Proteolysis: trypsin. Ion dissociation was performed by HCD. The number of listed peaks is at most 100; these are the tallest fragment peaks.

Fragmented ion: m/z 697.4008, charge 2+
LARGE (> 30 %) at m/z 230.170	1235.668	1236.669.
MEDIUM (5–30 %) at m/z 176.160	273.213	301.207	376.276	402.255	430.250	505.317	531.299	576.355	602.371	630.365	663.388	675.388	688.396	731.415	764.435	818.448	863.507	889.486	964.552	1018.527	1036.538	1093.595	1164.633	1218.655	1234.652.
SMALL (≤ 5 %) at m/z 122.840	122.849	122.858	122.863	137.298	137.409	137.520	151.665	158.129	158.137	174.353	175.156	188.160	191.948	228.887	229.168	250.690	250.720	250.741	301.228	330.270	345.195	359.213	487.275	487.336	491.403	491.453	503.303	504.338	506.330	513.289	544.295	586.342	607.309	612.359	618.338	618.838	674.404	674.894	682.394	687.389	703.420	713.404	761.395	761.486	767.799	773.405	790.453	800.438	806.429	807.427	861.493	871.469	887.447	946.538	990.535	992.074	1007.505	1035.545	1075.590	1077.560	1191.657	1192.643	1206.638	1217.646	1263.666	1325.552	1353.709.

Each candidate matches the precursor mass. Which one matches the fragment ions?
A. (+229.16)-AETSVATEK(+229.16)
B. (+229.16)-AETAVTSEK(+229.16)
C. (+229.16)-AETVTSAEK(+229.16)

(+229.16)-AETVTSAEK(+229.16), candidate C.

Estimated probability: 99%
Marked peaks: 230.170 = cleaved tag, 764.435 = y(5), 376.276 = y(1), 688.396 = precursor-H2O^2, 430.250 = b(2), 531.299 = b(3), 630.365 = b(4), 301.207 = b(1), 964.552 = y(7), 663.388 = y(4), 1018.527 = b(8), 731.415 = b(5), 1093.595 = y(8), 863.507 = y(6), 505.317 = y(2), 576.355 = y(3), 889.486 = b(7), 818.448 = b(6), 273.213 = a(1), 402.255 = a(2), 602.371 = a(4), 871.469 = b(7)-H2O, 800.438 = b(6)-H2O, 612.359 = b(4)-H2O, 503.303 = a(3), 703.420 = a(5), 990.535 = a(8), 946.538 = y(7)-H2O, 790.453 = a(6), 861.493 = a(7), 713.404 = b(5)-H2O, 1075.590 = y(8)-H2O, 513.289 = b(3)-H2O